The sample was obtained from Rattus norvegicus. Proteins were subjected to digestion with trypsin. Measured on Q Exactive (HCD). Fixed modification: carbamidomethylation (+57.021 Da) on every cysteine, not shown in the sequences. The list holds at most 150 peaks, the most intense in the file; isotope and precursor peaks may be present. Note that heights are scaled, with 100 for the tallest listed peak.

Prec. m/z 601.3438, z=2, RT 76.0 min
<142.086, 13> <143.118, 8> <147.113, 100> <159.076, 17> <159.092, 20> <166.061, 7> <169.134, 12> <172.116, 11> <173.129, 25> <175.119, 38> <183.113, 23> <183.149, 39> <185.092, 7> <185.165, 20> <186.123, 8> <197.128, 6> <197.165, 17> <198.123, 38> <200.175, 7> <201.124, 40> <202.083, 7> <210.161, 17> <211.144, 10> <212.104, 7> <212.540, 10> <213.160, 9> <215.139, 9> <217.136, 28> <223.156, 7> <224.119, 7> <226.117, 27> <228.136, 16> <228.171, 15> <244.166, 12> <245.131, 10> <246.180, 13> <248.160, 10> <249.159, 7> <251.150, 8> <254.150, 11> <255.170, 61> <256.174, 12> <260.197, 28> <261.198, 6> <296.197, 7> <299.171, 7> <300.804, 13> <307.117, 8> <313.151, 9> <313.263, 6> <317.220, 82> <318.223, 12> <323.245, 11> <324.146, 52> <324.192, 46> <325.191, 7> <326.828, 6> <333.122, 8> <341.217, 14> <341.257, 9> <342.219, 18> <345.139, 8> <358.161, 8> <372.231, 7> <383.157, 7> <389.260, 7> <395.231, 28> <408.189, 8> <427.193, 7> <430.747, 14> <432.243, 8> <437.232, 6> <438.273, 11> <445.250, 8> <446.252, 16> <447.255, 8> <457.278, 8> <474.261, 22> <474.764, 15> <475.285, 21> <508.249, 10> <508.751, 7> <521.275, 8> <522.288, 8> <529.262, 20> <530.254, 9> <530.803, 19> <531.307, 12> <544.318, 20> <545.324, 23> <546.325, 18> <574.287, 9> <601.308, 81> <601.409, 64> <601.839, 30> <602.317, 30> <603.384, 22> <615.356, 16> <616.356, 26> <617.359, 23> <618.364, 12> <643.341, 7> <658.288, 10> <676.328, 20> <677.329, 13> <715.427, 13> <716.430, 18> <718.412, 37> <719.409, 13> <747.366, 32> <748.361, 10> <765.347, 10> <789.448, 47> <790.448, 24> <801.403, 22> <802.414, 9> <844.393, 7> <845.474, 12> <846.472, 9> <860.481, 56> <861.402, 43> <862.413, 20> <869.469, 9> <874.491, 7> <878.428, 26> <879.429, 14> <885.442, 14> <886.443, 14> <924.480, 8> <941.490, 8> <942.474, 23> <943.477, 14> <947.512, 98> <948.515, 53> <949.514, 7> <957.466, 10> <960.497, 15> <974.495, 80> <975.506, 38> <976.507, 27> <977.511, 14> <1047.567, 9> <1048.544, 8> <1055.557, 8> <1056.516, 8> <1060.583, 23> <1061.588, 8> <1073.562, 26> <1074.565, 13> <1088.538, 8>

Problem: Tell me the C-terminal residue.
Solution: K, that is, lysine.

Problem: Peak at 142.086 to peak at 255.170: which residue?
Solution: The residue matching the gap of 113.084 is leucine or isoleucine (L/I), residue mass 113.084.

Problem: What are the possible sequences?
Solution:
  (ac)-VLSAADKTNIK, 0.99

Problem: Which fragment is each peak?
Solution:
* 142.086 = b(1)
* 147.113 = y(1)
* 255.170 = b(2)
* 256.174 = b(2)+i
* 260.197 = y(2)
* 261.198 = y(2)+i
* 324.192 = b(3)-H2O
* 345.139 = internal SAAD
* 395.231 = y(7)^2
* 430.747 = y(8)^2
* 457.278 = y(4)-H2O
* 474.261 = y(9)^2
* 474.764 = y(9)^2+i
* 475.285 = y(4)
* 522.288 = y(10)-NH3^2
* 530.803 = y(10)^2
* 531.307 = y(10)^2+i
* 603.384 = y(5)
* 718.412 = y(6)
* 719.409 = y(6)+i
* 789.448 = y(7)
* 790.448 = y(7)+i
* 860.481 = y(8)
* 924.480 = b(9)-H2O
* 942.474 = b(9)
* 943.477 = b(9)+i
* 947.512 = y(9)
* 948.515 = y(9)+i
* 949.514 = y(9)+2i
* 1055.557 = b(10)
* 1060.583 = y(10)
* 1061.588 = y(10)+i

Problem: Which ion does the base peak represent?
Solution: m/z 147.113 is identified as y(1), representing the last residue (K), charge 1+.

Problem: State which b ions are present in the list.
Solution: b1, b2, b9 and b10.

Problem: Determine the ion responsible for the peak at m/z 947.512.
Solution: m/z 947.512 is due to y(9), that is, the last 9 residues (SAADKTNIK), charge 1+.

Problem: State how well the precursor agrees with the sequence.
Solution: Theoretical m/z 601.3430; mass error +1.4 ppm.